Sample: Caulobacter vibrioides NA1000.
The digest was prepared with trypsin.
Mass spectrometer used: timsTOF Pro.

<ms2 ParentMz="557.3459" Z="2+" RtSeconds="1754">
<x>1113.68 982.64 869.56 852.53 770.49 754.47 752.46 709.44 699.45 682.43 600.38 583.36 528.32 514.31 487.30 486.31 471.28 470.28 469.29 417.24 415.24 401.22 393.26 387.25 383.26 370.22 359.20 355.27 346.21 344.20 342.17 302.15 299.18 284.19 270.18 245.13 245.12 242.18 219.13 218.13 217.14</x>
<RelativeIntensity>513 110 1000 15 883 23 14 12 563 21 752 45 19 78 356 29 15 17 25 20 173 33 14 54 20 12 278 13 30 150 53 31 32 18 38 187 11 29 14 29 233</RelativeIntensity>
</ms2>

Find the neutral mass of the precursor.
Taking the proton mass 1.00728 off the m/z and then multiplying by 2 gives 1112.677 Da.

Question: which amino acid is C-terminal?
Arginine, R.

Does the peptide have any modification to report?
No.

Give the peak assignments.
y3 (359.20) | y4 (487.30) | y5 (600.38) | y6 (699.45) | y7 (770.49) | y8 (869.56) | y9 (982.64) | b2 (245.13) | b3 (344.20) | b4 (415.24) | b5 (514.31) | b8 (852.53) | y3-NH3 (342.17) | y4-H2O (469.29) | y4-NH3 (470.28) | y5-NH3 (583.36) | y6-NH3 (682.43) | a2 (217.14) | a5 (486.31) | prec (1113.68) | int. VAV (270.18)

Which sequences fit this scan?
MIVAVIKPSR
Reliability: confident

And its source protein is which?
Nitrogen regulatory protein P-II (glnC, A0A0H3C637), residues 3 to 12.

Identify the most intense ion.
The identity of the m/z 869.56 peak is y8: the last 8 residues (VAVIKPSR), charge 1+.

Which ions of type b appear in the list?
b2, b3, b4, b5 and b8.

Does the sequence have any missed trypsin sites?
None present.